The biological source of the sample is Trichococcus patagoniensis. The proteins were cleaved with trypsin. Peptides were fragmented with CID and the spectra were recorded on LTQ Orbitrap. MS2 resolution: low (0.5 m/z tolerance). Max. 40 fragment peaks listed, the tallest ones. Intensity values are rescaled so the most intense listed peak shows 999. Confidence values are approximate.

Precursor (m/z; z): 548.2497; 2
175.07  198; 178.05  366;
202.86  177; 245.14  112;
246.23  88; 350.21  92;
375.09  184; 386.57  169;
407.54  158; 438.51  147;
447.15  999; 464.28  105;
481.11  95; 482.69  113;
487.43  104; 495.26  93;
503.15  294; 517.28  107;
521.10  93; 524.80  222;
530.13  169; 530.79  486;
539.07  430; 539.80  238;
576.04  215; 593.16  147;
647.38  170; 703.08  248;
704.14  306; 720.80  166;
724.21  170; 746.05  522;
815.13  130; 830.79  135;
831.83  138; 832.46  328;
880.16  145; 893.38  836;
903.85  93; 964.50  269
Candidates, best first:
* MAFNEQEAR - 99%
Formula: C45H70N14O16S
Monoisotopic mass: 1094.4815 Da
Mass error: +3.1 ppm
Intensity explained: 43%
Bond coverage: 6 of 8
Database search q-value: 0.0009
Source protein: Pyruvate carboxylase (C8U37_10548, A0A2T5IMW3)
Location: 170-178
Neutral mass: 1094.485 Da
Residues whose order the peaks leave open: N4-E5, E7-A8
Annotated peaks: 175.07: y1; 202.86: b2; 350.21: b3; 375.09: y3; 447.15: y7++; 482.69: y8++; 503.15: y4; 539.07: parent-H2O++; 576.04: b5-NH3; 593.16: b5; 893.38: y7; 964.50: y8